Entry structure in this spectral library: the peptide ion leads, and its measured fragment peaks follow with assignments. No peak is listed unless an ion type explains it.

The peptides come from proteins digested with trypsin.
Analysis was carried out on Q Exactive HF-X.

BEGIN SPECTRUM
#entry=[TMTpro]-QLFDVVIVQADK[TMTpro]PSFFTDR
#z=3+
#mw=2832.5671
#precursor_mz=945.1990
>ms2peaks
(120.081 7)[F immonium] (175.119 21)[y1] (305.215 11)[intact tag] (433.274 15)[b1] (538.262 4)[y4] (546.358 13)[b2] (808.454 45)[b4] (869.417 30)[y7]
(907.522 27)[b5] (1006.591 33)[b6] (1119.676 19)[b7] (1301.718 49)[y8] (1416.757 5)[y9] (1487.790 10)[y10] (1532.864 5)[b11] (1615.842 15)[y11]
(1714.910 20)[y12] (2833.577 100)[precursor]
END SPECTRUM
Confidence: 0.99

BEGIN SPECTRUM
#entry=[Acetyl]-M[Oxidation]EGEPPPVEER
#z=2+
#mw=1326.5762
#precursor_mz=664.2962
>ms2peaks
(169.061 5)[EG-H2O internal] (175.119 6)[y1] (187.071 4)[EG internal] (190.053 37)[b1] (298.104 9)[EGE-H2O internal] (304.161 7)[y2] (312.119 5)[b3-CH4SO] (315.166 6)[y5 2+]
(316.115 8)[EGE internal] (319.096 7)[b2] (376.117 5)[b3] (391.234 4)[PPPV internal] (412.221 13)[y7 2+] (441.162 4)[b4-CH4SO] (520.275 3)[PPPVE internal] (612.297 3)[y5-NH3]
(629.326 18)[y5] (709.353 5)[y6-NH3] (726.379 46)[y6] (806.404 5)[y7-NH3] (823.431 100)[y7] (1009.492 6)[y9] (1138.536 7)[y10]
END SPECTRUM
Confidence: 0.99